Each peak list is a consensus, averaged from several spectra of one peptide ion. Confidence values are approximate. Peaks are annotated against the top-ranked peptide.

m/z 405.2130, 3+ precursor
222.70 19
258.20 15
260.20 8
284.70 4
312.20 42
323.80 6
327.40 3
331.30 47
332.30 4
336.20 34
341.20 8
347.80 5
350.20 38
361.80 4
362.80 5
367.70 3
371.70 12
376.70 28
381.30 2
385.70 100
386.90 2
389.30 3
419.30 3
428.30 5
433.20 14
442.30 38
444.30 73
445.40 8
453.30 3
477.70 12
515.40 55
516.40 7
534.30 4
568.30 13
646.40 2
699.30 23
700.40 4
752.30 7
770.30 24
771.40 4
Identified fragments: 260.20 (y2) | 331.30 (y3) | 444.30 (y4) | 222.70 (y4(2+)) | 515.40 (y5) | 258.20 (y5(2+)) | 646.40 (y6) | 323.80 (y6(2+)) | 381.30 (y7(2+)) | 453.30 (b4) | 568.30 (b5) | 284.70 (b5(2+)) | 699.30 (b6) | 350.20 (b6(2+)) | 770.30 (b7) | 385.70 (b7(2+)) | 442.30 (b8(2+)) | 477.70 (b9(2+)) | 534.30 (b10(2+)) | 752.30 (b7-H2O) | 376.70 (b7-H2O(2+)) | 433.20 (b8-H2O(2+)) | 445.40 (y4+i) | 516.40 (y5+i) | 700.40 (b6+i) | 771.40 (b7+i)
First choice: SHVEDMALALK
Probability correct: 99%
Mods: none
Chemical formula: C52H88N14O17S
Intensity explained: 81%
Order taken from the database: S1-E4

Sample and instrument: The sample analysed here came from Gallus gallus. The peptide ions were fragmented by CID. Fragment tolerance: 0.5 m/z.